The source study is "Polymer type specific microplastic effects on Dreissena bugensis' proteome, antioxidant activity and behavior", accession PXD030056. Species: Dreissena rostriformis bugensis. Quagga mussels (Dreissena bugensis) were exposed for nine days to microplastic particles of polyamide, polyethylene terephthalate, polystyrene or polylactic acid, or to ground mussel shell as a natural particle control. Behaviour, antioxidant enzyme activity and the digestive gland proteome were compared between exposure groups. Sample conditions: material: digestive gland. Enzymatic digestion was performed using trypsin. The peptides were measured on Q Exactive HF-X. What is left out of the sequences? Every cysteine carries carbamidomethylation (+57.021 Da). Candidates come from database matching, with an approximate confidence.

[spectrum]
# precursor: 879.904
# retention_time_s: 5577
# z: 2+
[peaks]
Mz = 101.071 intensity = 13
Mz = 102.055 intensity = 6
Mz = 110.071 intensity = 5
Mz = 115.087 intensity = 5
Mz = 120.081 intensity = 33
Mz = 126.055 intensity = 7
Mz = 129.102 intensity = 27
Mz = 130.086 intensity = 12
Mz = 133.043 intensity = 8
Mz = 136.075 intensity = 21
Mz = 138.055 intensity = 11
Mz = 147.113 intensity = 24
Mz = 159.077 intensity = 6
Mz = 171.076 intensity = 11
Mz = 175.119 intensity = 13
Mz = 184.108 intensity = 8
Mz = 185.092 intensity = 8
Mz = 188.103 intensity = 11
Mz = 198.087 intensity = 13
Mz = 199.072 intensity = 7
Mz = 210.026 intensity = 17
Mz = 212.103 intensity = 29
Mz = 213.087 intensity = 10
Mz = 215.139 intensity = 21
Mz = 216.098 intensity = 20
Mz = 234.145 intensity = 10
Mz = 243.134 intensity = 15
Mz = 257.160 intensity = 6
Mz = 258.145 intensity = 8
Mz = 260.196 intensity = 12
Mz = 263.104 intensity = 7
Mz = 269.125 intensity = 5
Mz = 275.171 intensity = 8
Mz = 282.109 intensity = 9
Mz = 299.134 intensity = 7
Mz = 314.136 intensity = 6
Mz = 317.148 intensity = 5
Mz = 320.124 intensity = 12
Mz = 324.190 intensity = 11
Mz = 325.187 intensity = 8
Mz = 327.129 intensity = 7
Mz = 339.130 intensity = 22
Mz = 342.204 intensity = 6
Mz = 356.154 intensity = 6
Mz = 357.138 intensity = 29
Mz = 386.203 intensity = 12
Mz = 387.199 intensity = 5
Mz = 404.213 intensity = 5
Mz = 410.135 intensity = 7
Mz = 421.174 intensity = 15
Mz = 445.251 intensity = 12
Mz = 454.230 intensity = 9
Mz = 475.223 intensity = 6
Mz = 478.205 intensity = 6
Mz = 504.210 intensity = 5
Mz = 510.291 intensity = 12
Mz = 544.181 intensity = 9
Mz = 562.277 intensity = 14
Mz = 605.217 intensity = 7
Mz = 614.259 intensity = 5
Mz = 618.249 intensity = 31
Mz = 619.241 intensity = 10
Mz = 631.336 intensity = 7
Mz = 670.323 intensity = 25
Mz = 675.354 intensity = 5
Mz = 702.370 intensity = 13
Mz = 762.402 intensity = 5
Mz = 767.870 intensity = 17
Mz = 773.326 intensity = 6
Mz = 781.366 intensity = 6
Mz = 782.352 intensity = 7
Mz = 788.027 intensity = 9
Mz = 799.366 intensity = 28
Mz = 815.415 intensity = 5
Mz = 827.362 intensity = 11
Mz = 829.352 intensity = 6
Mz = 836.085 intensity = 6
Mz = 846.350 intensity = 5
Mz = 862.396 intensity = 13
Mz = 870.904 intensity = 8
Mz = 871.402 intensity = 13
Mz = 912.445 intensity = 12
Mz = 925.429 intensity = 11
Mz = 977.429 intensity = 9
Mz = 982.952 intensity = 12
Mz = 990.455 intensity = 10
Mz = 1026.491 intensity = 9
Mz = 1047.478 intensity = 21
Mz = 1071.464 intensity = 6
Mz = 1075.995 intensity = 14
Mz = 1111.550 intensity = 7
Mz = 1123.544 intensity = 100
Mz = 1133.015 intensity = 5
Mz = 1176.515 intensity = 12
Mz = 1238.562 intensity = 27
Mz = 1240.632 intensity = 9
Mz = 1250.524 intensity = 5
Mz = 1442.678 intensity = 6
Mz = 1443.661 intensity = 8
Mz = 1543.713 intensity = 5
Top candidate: QSTGFDPNIECSYIK [99%]
Mods: only the fixed ones
Molecular formula: C76H115N19O27S
Theoretical neutral mass: 1757.7931 Da
Explained intensity: 60%
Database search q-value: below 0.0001
Precursor neutral mass: 1757.793 Da
Order taken from the database: Q1-S2, G4-F5, S12-Y13
What each peak is:
* 101.071 = a1+
* 102.055 = immonium E
* 120.081 = immonium F
* 129.102 = y1-H2O+
* 130.086 = y1-NH3+
* 133.043 = immonium C(cam)
* 136.075 = immonium Y
* 147.113 = y1+
* 159.077 = int TG
* 184.108 = int PN-CO
* 185.092 = int DP-CO
* 188.103 = a2+
* 198.087 = b2-H2O+
* 199.072 = b2-NH3+
* 212.103 = int PN
* 213.087 = int DP
* 215.139 = int IE-CO
* 216.098 = b2+
* 243.134 = int IE
* 260.196 = y2+
* 263.104 = int FD
* 299.134 = b3-H2O+
* 317.148 = b3+
* 320.124 = int GFD
* 325.187 = int PNI
* 327.129 = int DPN
* 356.154 = b4-H2O+
* 357.138 = b4-NH3+
* 421.174 = int TGFD
* 454.230 = int PNIE
* 504.210 = b5-NH3+
* 510.291 = y4+
* 562.277 = y9++
* 614.259 = int PNIEC
* 618.249 = b6-H2O+
* 619.241 = b6-NH3+
* 670.323 = y5+
* 799.366 = y6+
* 829.352 = b8-H2O+
* 870.904 = precursor-H2O++
* 871.402 = precursor-H2O++ M+1
* 912.445 = y7+
* 1026.491 = y8+
* 1071.464 = b10-H2O+
* 1123.544 = y9+
* 1238.562 = y10+
* 1543.713 = y13+